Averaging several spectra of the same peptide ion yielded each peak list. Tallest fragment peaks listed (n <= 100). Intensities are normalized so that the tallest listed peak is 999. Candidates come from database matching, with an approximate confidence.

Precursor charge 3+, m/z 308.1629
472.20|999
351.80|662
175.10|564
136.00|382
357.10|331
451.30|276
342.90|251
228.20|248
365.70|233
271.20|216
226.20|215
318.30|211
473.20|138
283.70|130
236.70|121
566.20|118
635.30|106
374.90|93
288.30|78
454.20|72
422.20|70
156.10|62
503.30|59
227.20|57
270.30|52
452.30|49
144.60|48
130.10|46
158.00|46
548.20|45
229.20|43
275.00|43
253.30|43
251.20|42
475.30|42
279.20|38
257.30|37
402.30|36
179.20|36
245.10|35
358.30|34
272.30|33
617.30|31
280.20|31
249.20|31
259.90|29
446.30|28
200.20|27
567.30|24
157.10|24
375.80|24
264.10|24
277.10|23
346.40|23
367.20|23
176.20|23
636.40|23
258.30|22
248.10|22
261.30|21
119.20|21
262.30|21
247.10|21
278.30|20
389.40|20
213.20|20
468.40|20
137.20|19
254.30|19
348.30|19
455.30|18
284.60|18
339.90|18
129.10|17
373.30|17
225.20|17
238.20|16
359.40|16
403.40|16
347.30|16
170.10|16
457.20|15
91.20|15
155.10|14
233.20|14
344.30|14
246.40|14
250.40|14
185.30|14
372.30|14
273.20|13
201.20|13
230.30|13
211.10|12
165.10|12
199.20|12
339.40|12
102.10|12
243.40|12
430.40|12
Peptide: RAEDYLR - 0.98
Formula: C39H63N13O13
Monoisotopic mass: 921.4668 Da
Explained intensity: 61%
Cleavages seen: 5 of 6
Source protein: Glutamine synthetase (glnA, P0A9C5)
Position in protein: 111-117
Residues whose order the peaks leave open: R1-A2
Peak annotations: [(175.10, "y1"), (288.30, "y2"), (451.30, "y3"), (226.20, "y3^2"), (566.20, "y4"), (283.70, "y4^2"), (228.20, "b2"), (357.10, "b3"), (472.20, "b4"), (236.70, "b4^2"), (635.30, "b5"), (318.30, "b5^2"), (271.20, "y2-17"), (365.70, "b6-18^2"), (200.20, "a2"), (374.90, "b6^2 or y6-18^2"), (136.00, "imm Y"), (358.30, "b3 iso1"), (452.30, "y3 iso1"), (473.20, "b4 iso1"), (567.30, "y4 iso1"), (636.40, "b5 iso1")]

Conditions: Sample source (organism): Escherichia coli. Peptides were fragmented with CID. MS2 resolution: low (0.5 m/z tolerance).